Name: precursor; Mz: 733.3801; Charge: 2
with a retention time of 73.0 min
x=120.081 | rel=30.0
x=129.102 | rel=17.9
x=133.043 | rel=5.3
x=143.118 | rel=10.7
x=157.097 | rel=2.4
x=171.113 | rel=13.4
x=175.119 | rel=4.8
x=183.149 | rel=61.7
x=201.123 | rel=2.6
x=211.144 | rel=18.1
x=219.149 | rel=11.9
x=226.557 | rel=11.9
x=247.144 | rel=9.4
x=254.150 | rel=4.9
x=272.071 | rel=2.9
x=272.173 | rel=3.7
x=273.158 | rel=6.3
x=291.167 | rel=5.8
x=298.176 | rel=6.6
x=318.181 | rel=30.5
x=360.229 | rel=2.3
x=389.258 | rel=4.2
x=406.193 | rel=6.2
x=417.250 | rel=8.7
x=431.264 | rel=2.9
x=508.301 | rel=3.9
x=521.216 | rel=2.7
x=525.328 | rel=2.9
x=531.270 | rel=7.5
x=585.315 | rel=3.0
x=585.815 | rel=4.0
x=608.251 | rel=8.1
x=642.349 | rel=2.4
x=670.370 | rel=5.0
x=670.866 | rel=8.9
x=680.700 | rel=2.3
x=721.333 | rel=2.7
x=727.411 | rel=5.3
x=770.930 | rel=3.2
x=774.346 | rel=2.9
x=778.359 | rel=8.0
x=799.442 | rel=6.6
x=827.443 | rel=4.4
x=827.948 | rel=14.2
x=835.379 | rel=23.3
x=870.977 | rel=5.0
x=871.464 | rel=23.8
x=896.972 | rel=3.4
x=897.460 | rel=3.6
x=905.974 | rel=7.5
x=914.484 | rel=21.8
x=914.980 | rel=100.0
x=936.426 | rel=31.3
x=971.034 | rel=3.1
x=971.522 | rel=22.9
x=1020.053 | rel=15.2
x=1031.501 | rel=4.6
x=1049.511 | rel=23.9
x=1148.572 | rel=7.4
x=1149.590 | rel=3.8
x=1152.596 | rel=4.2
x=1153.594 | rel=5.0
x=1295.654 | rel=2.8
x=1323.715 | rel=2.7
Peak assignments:
- 291.167: y3 +GSK
- 406.193: y4 +D
- 521.216: y5 +D
- 608.251: y6 +S
- 721.333: y7 +L
- 778.359: y8 +G
- 835.379: y9 +G
- 936.426: y10 +T
- 1049.511: y11 +L
- 1148.572: y12 +V
- 1295.654: y13 +F
- 171.113: b2 +AV
- 318.181: b3 +F
- 417.250: b4 +V
- 129.102: y1-H2O
- 273.158: y3-H2O
- 1031.501: y11-H2O
- 727.411: b8-H2O
- 143.118: a2
- 360.229: internal FVL
- 120.081: imm F
Candidate sequences:
1. AVFVLTGGLSDDGSK, probability 99%
Chemical formula: C64H104N16O23
Matched intensity: 36%
Bond coverage: 11 of 14
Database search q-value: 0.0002
Protein match: Carbohydrate family 9 binding domain-like (CBS1_04810, A0ABX5QRU5)
Residues: 179-193
Protein's organism: Fervidobacterium changbaicum

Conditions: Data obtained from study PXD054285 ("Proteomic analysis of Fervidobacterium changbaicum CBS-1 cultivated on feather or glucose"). The material is from Fervidobacterium changbaicum. Experimental condition: strain: CBS-1; genome: CP026721. For digestion, trypsin was used. Acquisition was done on Orbitrap Exploris 480.